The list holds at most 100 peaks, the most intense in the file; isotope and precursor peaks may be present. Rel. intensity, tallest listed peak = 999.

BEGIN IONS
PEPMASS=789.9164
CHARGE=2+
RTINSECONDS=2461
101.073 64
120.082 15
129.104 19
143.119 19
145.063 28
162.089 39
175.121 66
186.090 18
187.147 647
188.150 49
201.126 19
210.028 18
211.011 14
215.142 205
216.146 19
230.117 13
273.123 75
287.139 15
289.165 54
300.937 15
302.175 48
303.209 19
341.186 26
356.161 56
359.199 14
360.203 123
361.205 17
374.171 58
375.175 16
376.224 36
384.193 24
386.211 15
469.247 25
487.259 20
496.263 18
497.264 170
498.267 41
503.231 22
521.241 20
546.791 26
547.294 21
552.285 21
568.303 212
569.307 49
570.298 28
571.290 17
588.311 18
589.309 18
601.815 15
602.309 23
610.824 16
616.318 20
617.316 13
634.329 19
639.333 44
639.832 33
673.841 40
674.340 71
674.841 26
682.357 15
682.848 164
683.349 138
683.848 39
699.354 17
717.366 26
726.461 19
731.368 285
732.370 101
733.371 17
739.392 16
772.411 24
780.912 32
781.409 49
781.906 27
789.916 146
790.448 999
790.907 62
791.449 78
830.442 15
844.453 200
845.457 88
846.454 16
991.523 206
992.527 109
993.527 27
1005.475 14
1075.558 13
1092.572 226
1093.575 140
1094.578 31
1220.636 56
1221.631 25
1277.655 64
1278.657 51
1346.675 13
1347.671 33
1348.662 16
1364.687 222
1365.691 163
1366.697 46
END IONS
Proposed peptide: TISGQTFLYAHANR, 99%
Mass error: +14.7 ppm
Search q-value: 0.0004
Neutral mass: 1577.818 Da
Cleavage: one end was not made by the enzyme
Residues the ladder does not order: none
Annotated peaks: 101.07 -> immonium Q, 120.08 -> immonium F, 145.06 -> int. SG, 175.12 -> y1, 186.09 -> int. GQ, 187.15 -> a2, 188.15 -> a2 13C, 201.13 -> int. IS, 215.14 -> b2, 216.15 -> b2 13C, 230.12 -> int. QT, 273.12 -> int. SGQ, 287.14 -> int. GQT, 289.17 -> y2, 302.18 -> b3, 341.19 -> b4-H2O, 359.20 -> b4, 360.20 -> y3, 361.21 -> y3 13C, 374.17 -> int. SGQT, 375.18 -> int. SGQT 13C, 386.21 -> int. ISGQ, 469.25 -> b5-H2O, 487.26 -> b5, 496.26 -> y8 2+, 497.26 -> y4, 498.27 -> y4 13C, 546.79 -> y9 2+, 547.29 -> y9 2+ 13C, 568.30 -> y5, 569.31 -> y5 13C, 570.30 -> b6-H2O, 588.31 -> b6, 601.82 -> y10-H2O 2+, 602.31 -> y10-NH3 2+, 610.82 -> y10 2+, 639.33 -> y11 2+, 639.83 -> y11 2+ 13C, 673.84 -> y12-H2O 2+, 674.34 -> y12-NH3 2+, 674.84 -> y12-NH3 2+ 13C, 682.85 -> y12 2+, 683.35 -> y12 2+ 13C, 683.85 -> y12 2+ 13C2, 717.37 -> b7-H2O, 731.37 -> y6, 732.37 -> y6 13C, 733.37 -> y6 13C2, 739.39 -> y13 2+, 780.91 -> precursor-H2O 2+, 781.41 -> precursor-NH3 2+, 781.91 -> precursor-NH3 2+ 13C, 789.92 -> precursor 2+, 844.45 -> y7, 845.46 -> y7 13C, 846.45 -> y7 13C2, 991.52 -> y8, 992.53 -> y8 13C, 993.53 -> y8 13C2, 1092.57 -> y9, 1093.58 -> y9 13C, 1094.58 -> y9 13C2, 1220.64 -> y10, 1221.63 -> y10 13C, 1277.66 -> y11, 1278.66 -> y11 13C, 1346.68 -> y12-H2O, 1347.67 -> y12-NH3, 1364.69 -> y12, 1365.69 -> y12 13C, 1366.70 -> y12 13C2

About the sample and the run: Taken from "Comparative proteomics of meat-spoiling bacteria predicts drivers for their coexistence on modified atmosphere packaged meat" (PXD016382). Recorded for this sample: material: bacterial cells; medium: meat simulation medium; time: exponential growth phase. Peptides were generated by digestion with trypsin. Instrument: Q Exactive HF-X; fragmentation: HCD.